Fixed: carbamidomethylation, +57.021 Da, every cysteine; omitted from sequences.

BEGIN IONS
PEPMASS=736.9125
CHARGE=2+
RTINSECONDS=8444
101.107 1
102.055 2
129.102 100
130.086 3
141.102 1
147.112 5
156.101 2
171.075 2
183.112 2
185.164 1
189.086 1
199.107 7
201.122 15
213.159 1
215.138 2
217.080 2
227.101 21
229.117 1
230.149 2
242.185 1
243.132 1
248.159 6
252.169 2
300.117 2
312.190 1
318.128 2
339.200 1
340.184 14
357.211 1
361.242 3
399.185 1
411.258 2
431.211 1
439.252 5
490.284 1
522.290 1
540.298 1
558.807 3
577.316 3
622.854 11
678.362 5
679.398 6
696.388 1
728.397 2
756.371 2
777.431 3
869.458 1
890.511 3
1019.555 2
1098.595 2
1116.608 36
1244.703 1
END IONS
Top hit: DIKPELVTSELTK
Confidence in the match: 0.99
Also possible: none
Elemental formula: C65H113N15O23
Theoretical neutral mass: 1471.8134 Da
Precursor error: -2.0 ppm
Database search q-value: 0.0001
Precursor neutral mass: 1471.810 Da
What each peak is:
101.107 → immonium K
102.055 → immonium E
129.102 → y1-H2O
130.086 → y1-NH3
147.112 → y1
171.075 → internal TS-H2O
185.164 → internal LV-CO
189.086 → internal TS
199.107 → internal PE-CO
201.122 → a2
213.159 → internal LV
215.138 → internal LT
217.080 → internal SE
227.101 → internal PE
229.117 → b2
230.149 → y2-H2O
242.185 → internal IK
243.132 → internal EL
248.159 → y2
300.117 → internal TSE-H2O
318.128 → internal TSE
339.200 → b3-H2O
340.184 → b3-NH3
357.211 → b3
361.242 → y3
431.211 → internal TSEL
439.252 → internal PELV
490.284 → y4
540.298 → internal PELVT
558.807 → y10 2+
577.316 → y5
622.854 → y11 2+
678.362 → y6
679.398 → y12 2+
696.388 → b6
728.397 → prec-NH3 2+
777.431 → y7
890.511 → y8
1019.555 → y9
1098.595 → y10-H2O
1116.608 → y10
1244.703 → y11

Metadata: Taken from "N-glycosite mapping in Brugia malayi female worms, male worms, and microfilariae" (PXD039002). Sampled organism(s): Brugia malayi. The sample: material: whole worms; time: adult male; treatment: PNGase F deglycosylation in 18O water; extract: total tryptic peptides (no enrichment). Protein digestion was performed with trypsin. Which instrument? Q Exactive.